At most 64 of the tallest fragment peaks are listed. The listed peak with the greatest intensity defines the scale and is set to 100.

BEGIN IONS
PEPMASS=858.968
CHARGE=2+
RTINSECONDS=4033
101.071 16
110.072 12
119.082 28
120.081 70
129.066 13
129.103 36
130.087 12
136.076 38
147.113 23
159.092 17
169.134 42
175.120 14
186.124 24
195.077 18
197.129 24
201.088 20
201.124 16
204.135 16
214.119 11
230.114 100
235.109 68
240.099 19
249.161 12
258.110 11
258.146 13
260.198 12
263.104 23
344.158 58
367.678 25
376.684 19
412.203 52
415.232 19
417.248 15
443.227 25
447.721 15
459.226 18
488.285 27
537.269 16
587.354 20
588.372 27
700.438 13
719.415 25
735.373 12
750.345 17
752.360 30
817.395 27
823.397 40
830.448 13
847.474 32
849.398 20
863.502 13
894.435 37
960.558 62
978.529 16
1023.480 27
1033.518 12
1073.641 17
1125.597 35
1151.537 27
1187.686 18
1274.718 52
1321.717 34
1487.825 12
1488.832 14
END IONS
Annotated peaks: [(147.113, "y1+"), (260.198, "y2+"), (588.372, "y6+"), (719.415, "y7+"), (847.474, "y8+"), (960.558, "y9+"), (1073.641, "y10+"), (1187.686, "y11+"), (1274.718, "y12+"), (1487.825, "y14+"), (230.114, "b2+"), (344.158, "b3+"), (443.227, "b4+"), (129.103, "y1-H2O+"), (130.087, "y1-NH3+"), (830.448, "y8-NH3+"), (415.232, "y8-H2O++"), (101.071, "imm Q"), (1488.832, "y14+ isotope")]
Best match: TQNVSNIIQMGGTILK
Confidence: 0.99
PTMs: none
Formula: C73H129N21O24S
Bonds covered: 11 of 15
Residues the ladder does not order: T1-Q2, G11-I14

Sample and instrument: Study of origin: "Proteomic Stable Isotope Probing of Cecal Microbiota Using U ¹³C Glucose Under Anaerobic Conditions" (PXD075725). The sample: organism: mouse cecal microbiota; treatment: 100% U-13C glucose labelling; medium: deoxygenated M9 medium with 0.3 g/L sodium thioglycolate; setting: anaerobic incubation. Peptides were produced with trypsin as the protease. Instrument and fragmentation method: Orbitrap Fusion Lumos, HCD.